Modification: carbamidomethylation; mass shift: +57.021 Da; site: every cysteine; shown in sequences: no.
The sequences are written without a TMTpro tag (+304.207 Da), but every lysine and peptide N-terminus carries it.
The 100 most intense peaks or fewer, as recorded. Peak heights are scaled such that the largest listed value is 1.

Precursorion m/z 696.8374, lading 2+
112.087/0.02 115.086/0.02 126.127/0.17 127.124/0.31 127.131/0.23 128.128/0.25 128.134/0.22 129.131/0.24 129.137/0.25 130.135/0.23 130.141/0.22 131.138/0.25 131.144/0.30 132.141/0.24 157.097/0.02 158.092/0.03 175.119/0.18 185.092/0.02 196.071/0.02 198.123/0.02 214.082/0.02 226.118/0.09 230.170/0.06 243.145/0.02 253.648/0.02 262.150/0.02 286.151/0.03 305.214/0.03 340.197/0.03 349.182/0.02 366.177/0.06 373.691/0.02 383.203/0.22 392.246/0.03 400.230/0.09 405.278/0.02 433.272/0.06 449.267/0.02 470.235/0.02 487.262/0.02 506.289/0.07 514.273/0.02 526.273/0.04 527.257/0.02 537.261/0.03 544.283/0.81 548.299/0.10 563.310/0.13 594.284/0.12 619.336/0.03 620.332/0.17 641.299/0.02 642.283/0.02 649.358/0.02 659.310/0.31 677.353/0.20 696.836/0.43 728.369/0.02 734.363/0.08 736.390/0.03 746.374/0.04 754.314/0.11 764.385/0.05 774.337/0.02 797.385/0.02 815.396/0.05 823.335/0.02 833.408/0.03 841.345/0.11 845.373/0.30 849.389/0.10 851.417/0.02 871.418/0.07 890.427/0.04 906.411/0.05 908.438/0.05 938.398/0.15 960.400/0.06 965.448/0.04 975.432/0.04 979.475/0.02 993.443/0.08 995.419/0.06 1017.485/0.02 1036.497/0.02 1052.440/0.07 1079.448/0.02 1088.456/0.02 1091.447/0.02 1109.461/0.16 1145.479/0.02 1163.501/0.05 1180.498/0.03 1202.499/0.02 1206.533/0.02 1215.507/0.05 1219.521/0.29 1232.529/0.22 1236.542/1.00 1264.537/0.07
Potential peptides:
1. QDADDGSPQR (0.99)
PTMs: only the fixed ones
Formula: C49[13C]7H90N16[15N]2O23
Precursor error: +0.1 ppm
Matched intensity: 60%
Bonds covered: 8 of 9
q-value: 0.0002
Protein's organism: Mus musculus
Order not fixed by the main ion series: P8-Q9
Assignments: [(112.087, "R-NH3 immonium"), (126.127, "tag reporter"), (127.124, "tag reporter"), (127.131, "tag reporter"), (128.128, "tag reporter"), (128.134, "tag reporter"), (129.131, "tag reporter"), (129.137, "tag reporter"), (130.135, "tag reporter"), (130.141, "tag reporter"), (131.138, "tag reporter"), (131.144, "tag reporter"), (132.141, "tag reporter"), (158.092, "y1-NH3"), (175.119, "y1"), (286.151, "y2-NH3"), (305.214, "intact tag"), (383.203, "y3-NH3"), (400.230, "y3"), (405.278, "a1"), (433.272, "b1"), (470.235, "y4-NH3"), (487.262, "y4"), (526.273, "y5-H2O"), (527.257, "y5-NH3"), (544.283, "y5"), (548.299, "b2"), (619.336, "b3"), (641.299, "y6-H2O"), (642.283, "y6-NH3"), (659.310, "y6"), (696.836, "parent++"), (734.363, "b4"), (774.337, "y7"), (845.373, "y8"), (849.389, "b5"), (906.411, "b6"), (960.400, "y9"), (965.448, "a7"), (975.432, "b7-H2O"), (993.443, "b7")]
Further peaks fit a co-eluting peptide: SGGGGGSSGAGGGPSCGTSSSR (3+), giving y2 262.150, y3 349.182, b2 449.267, b3 506.289, y5 537.261, b4 563.310, y6 594.284, b5 620.332, b6 677.353, y7 754.314, b7 764.385, y8 841.345, b8 851.417, b9 908.438, y9 938.398, b10 979.475, y10 995.419, b11 1036.497, y11 1052.440, y12 1109.461, y13 1180.498

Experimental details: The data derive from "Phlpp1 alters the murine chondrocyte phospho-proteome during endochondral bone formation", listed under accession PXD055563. Source organism: Mus musculus. The sample: material: chondrocytes; extract: total protein (unenriched); fraction: 02. Digested with trypsin. Tandem mass spectra were obtained on Orbitrap Fusion Lumos.